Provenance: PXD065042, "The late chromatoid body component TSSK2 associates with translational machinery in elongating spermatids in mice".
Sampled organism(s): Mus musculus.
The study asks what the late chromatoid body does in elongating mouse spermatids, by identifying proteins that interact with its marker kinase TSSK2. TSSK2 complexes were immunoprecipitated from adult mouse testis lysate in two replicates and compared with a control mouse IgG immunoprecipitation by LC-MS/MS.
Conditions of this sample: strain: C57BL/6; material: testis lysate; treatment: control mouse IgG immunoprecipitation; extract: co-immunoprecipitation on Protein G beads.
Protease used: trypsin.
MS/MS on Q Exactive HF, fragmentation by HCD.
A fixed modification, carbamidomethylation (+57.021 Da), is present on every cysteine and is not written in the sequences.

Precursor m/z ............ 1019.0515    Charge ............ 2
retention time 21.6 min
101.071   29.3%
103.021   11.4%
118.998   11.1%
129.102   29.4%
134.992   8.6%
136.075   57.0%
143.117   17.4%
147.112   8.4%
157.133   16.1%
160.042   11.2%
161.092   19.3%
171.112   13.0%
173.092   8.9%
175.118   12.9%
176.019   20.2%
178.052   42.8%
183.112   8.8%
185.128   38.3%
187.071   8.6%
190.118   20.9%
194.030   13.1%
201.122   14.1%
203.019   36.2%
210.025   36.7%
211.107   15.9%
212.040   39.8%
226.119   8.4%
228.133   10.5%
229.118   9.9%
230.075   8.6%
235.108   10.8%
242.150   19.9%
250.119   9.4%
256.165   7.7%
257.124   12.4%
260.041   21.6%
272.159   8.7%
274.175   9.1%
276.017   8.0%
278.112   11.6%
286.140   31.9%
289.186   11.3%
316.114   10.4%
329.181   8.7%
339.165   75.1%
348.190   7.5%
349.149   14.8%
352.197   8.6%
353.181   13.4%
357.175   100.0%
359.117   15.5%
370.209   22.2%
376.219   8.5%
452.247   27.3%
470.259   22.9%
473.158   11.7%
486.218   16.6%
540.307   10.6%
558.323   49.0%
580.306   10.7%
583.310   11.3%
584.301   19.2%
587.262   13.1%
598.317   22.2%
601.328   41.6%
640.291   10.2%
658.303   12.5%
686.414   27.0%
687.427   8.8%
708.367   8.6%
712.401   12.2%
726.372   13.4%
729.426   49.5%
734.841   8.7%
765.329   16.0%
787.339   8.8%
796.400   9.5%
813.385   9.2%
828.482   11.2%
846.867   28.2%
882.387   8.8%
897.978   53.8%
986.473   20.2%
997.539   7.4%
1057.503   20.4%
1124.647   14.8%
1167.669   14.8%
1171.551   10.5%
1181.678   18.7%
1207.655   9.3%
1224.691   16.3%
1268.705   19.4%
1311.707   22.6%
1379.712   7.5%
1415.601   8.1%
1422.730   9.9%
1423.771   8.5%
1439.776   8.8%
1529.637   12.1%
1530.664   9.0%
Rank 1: no reliable match